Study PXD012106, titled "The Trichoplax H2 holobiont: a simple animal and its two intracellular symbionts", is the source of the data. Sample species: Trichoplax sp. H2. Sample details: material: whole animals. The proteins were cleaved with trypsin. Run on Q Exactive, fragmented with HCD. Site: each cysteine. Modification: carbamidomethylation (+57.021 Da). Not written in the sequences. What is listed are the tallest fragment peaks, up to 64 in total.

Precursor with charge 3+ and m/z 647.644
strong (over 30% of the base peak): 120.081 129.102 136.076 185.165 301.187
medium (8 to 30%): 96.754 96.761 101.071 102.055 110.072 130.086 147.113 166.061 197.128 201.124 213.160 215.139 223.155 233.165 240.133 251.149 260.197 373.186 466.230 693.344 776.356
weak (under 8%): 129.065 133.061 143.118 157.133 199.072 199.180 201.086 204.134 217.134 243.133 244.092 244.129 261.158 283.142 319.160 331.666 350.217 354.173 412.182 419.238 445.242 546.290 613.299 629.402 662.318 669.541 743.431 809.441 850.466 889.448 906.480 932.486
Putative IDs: {"HIPANEFDQIYFFGDK": "confident, 99%"}
Chemical formula: C92H125N21O26 | Cleavages seen: 9 of 15 | Protein: Phosphomannomutase (TRIADDRAFT_52968, B3RMY2) | Protein positions: 194-209
Fragment annotation:
  101.071 immonium Q
  102.055 immonium E
  110.072 immonium H
  120.081 immonium F
  129.102 y1-H2O+
  130.086 y1-NH3+
  136.076 immonium Y
  147.113 y1+
  223.155 a2+
  244.092 internal-NE
  244.129 y2-H2O+
  251.149 b2+
  319.160 y3+
  331.666 b6++
  412.182 internal-PANE
  419.238 b4+
  466.230 y4+
  613.299 y5+
  662.318 b6+
  776.356 y6+
  889.448 y7+